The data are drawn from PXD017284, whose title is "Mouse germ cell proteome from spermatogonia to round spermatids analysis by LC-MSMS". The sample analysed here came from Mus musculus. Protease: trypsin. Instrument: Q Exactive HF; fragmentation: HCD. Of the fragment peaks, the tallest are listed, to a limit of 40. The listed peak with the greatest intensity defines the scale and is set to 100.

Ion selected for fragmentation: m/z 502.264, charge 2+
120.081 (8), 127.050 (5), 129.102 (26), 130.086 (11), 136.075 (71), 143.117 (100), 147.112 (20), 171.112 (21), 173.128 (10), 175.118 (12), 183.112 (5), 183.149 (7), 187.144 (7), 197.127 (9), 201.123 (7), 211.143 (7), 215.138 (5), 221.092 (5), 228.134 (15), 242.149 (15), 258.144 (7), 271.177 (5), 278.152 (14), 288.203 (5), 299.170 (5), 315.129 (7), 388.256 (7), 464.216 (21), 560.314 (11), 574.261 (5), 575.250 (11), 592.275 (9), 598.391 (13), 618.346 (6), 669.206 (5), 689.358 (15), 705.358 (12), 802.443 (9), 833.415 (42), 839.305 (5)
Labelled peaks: 129.10 = y1-H2O | 130.09 = y1-NH3 | 143.12 = a2 | 147.11 = y1 | 171.11 = b2 | 228.13 = b3 | 242.15 = internal-LQ | 271.18 = a4 | 278.15 = y2 | 299.17 = b4 | 315.13 = internal-QGE | 464.22 = y4 | 574.26 = y5-H2O | 575.25 = y5-NH3 | 592.28 = y5 | 705.36 = y6 | 833.42 = y8
Top candidate: GIGALQGEMK (confident, 99%)
Theoretical neutral mass: 1002.5168 Da
Share of listed intensity explained: 59%
Cleavages seen: 7 of 9
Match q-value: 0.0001
Neutral mass: 1002.513 Da
Order taken from the database: G1-I2, G7-E8